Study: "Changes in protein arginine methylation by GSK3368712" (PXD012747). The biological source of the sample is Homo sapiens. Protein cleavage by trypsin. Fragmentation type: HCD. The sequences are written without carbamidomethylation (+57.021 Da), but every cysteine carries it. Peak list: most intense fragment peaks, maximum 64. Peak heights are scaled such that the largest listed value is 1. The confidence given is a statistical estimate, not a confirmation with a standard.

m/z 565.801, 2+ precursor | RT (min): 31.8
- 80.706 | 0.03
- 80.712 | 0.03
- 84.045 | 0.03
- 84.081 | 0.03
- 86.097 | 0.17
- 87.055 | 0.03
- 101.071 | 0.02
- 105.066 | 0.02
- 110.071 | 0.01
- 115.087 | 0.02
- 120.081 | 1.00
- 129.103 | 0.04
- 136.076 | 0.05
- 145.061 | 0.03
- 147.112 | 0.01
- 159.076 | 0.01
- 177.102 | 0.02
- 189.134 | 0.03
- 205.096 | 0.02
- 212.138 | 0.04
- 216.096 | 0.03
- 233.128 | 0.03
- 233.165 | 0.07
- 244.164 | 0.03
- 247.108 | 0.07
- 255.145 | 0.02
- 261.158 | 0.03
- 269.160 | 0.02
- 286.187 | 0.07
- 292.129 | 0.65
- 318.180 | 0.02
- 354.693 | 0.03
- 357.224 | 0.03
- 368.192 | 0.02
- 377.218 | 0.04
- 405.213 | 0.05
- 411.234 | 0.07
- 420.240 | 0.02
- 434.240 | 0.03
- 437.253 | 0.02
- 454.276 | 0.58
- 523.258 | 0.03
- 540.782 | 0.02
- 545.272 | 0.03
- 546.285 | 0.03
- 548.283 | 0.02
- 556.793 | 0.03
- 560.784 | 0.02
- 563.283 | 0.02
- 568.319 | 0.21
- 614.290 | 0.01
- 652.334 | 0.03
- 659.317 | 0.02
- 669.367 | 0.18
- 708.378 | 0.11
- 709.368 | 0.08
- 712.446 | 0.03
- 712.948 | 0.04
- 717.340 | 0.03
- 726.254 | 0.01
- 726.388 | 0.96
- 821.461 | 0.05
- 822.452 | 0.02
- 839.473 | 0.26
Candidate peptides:
1. SGFLGTNPAPR[+14.0157] (99%)
Modifications: methylation on R11; Cleavages seen: 9 of 10; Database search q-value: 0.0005; Precursor neutral mass: 1129.587 Da; Order not shown by the fragments: S1-G2
Matched peaks: 86.097 [Imm-L/I], 87.055 [Imm-N], 120.081 [Imm-F], 145.061 [b2], 159.076 [internal-GT], 177.102 [internal-GF-CO], 189.134 [y1], 205.096 [internal-GF], 216.096 [internal-TN], 233.165 [internal-FL-CO], 261.158 [internal-FL], 269.160 [y2-NH3], 286.187 [y2], 292.129 [b3], 318.180 [internal-GFL], 354.693 [y7-H2O++], 357.224 [y3], 377.218 [a4], 405.213 [b4], 411.234 [y8-H2O++], 420.240 [y8++], 437.253 [y4-NH3], 454.276 [y4], 545.272 [b6-H2O], 556.793 [prec-H2O++], 563.283 [b6], 568.319 [y5], 652.334 [y6-NH3], 659.317 [b7-H2O], 669.367 [y6], 708.378 [y7-H2O], 709.368 [y7-NH3], 726.388 [y7], 821.461 [y8-H2O], 822.452 [y8-NH3], 839.473 [y8]